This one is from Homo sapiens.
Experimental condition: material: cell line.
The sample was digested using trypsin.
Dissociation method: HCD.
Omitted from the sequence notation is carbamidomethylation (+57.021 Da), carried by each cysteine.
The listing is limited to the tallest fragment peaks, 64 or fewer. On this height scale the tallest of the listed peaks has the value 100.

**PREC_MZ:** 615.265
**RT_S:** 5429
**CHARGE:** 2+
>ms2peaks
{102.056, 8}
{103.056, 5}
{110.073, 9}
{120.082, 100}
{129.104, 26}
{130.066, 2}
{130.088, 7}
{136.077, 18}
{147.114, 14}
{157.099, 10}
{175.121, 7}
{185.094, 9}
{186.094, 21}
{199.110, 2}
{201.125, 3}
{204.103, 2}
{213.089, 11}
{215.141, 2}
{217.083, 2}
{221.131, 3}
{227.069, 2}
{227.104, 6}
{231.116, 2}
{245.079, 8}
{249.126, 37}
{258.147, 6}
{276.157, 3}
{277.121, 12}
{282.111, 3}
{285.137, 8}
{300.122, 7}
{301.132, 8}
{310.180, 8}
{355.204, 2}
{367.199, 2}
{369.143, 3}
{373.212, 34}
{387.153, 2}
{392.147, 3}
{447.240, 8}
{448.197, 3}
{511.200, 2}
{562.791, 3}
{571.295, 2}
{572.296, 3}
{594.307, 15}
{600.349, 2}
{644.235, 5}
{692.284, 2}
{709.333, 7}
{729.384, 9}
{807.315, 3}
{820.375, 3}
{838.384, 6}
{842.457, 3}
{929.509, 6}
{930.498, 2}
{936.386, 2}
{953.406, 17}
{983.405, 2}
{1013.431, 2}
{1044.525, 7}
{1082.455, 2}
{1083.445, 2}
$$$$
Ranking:
* FEDEN(deam)FHYK, almost certain
Formula: C57H72N12O19
Cleavages seen: 8 of 8
Order not fixed by the main ion series: none
Peaks accounted for:
102.056 imm(E)
110.073 imm(H)
120.082 imm(F)
129.104 y1-H2O+
130.088 y1-NH3+
136.077 imm(Y)
147.114 y1+
217.083 internal ED-CO
227.069 internal ED-H2O
245.079 internal ED
249.126 a2+
277.121 b2+
285.137 internal FH
301.132 internal HY
310.180 y2+
392.147 b3+
447.240 y3+
594.307 y4+
709.333 y5+
820.375 y6-H2O+
838.384 y6+
936.386 y7-NH3+
953.406 y7+
1082.455 y8+